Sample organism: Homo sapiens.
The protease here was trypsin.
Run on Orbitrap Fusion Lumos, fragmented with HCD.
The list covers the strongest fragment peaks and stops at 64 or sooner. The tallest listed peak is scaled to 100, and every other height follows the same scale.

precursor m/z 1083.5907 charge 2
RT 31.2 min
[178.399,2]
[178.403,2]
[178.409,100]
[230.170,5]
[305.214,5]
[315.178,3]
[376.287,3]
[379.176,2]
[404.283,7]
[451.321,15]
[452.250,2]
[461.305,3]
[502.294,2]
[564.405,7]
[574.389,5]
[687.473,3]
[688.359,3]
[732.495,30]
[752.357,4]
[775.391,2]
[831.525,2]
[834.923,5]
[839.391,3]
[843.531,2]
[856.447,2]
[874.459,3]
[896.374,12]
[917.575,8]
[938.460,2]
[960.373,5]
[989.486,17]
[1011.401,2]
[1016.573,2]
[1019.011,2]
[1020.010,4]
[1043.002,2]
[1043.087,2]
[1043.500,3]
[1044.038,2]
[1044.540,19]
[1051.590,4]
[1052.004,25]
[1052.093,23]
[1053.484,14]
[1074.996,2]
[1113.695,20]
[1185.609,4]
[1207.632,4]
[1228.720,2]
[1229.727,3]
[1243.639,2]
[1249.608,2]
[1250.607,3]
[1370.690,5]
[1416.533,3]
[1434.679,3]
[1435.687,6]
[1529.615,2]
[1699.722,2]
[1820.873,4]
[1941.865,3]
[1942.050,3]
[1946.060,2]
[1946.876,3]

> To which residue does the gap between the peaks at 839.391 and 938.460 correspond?
That is a gap of 99.069, so it matches valine (V) (residue mass 99.068).

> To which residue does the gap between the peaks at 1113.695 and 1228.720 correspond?
Gap 115.025: aspartate (D), residue mass 115.027.

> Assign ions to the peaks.
451.321 [y(1) +K[TMTpro]], 564.405 [y(2) +L], 732.495 [y(4) +PA], 917.575 [y(6) +GQ], 1113.695 [y(8) +PV], 1228.720 [y(9) +D], 452.250 [b(1) +[TMTpro]-M[Oxidation]], 752.357 [b(4) +NGE], 839.391 [b(5) +S], 938.460 [b(6) +V], 1053.484 [b(7) +D], 1249.608 [b(9) +PV], 1434.679 [b(11) +GQ], 843.531 [y(5)-NH3], 502.294 [b(2)-CH4SO], 688.359 [b(4)-CH4SO], 775.391 [b(5)-CH4SO], 874.459 [b(6)-CH4SO], 989.486 [b(7)-CH4SO], 1185.609 [b(9)-CH4SO], 1370.690 [b(11)-CH4SO], 1051.590 [precursor-CH4SO²⁺], 305.214 [intact tag], 1229.727 [y(9) iso1], 1250.607 [b(9) iso1]

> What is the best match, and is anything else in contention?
{"[TMTpro]-M[Oxidation]NGESVDPVGQPALK[TMTpro]": "99%"}

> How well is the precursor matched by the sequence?
The theoretical value, m/z 1083.5897, yields a relative error of +1.0 ppm.

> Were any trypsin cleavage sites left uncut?
None.

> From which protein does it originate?
Activator of 90 kDa heat shock protein ATPase homolog 1 (AHSA1, O95433), residues 168 to 182.

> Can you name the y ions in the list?
y1, y2, y4, y6, y8 and y9.